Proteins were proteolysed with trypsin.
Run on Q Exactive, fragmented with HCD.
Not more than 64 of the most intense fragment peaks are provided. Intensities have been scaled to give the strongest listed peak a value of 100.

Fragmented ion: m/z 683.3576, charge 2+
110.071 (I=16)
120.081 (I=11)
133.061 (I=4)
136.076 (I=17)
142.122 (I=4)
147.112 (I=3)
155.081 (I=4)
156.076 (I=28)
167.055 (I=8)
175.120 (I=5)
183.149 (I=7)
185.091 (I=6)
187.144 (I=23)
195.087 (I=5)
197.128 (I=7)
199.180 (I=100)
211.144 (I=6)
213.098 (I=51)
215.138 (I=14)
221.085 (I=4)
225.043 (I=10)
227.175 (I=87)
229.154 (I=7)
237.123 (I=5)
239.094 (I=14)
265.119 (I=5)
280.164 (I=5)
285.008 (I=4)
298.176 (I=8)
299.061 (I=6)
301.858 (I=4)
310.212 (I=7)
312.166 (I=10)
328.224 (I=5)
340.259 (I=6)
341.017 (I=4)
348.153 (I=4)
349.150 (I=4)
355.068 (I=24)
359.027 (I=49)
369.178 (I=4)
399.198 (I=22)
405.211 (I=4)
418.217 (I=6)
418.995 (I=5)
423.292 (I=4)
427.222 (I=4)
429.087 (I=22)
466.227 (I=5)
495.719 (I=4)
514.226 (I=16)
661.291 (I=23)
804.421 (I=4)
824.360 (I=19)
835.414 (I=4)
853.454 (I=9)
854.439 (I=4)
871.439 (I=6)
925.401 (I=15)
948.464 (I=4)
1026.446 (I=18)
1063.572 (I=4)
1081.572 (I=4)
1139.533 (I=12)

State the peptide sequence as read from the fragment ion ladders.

Precursor (2+) at m/z 683.3576: neutral mass 1364.701 Da.

Beginning at water plus a proton (19.018), read the y ions from the C-terminus:
y1 156.076: +137.058 = H
y2 213.098: +57.022 = G
y3 312.166: +99.068 = V
y4 399.198: +87.032 = S
y5 514.226: +115.028 = D
y6 661.291: +147.065 = F
y7 824.360: +163.069 = Y
y8 925.401: +101.041 = T
y9 1026.446: +101.045 = T
y10 1139.533: +113.087 = L/I
Taking the last y ion from MH+ leaves 226.17 = maybe L/I + L/I

Take a proton (1.007) as the start and read the b series from the N-terminus:
b2 227.175: +226.168 = maybe L/I + L/I
b3 340.259: +113.084 = L/I

What the steps support is [gap 226.168]LTTYFDSVGH; they leave the rest open. Leu and Ile weigh the same, so both are written L.

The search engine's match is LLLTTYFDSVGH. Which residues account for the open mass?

226.168: LL, 226.168 by calculation
Total: 1364.698 Da calculated, 1364.701 Da from the precursor.

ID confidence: high, 99%
Matched peaks:
- 110.071: immonium H
- 120.081: immonium F
- 136.076: immonium Y
- 156.076: y1
- 187.144: int. LT-CO
- 195.087: y2-H2O
- 197.128: int. LT-H2O
- 199.180: a2
- 213.098: y2
- 215.138: int. LT
- 227.175: b2
- 237.123: int. TY-CO
- 265.119: int. TY
- 310.212: int. LLT-H2O
- 312.166: y3
- 328.224: int. LLT
- 340.259: b3
- 399.198: y4
- 423.292: b4-H2O
- 514.226: y5
- 661.291: y6
- 824.360: y7
- 925.401: y8
- 1026.446: y9
- 1139.533: y10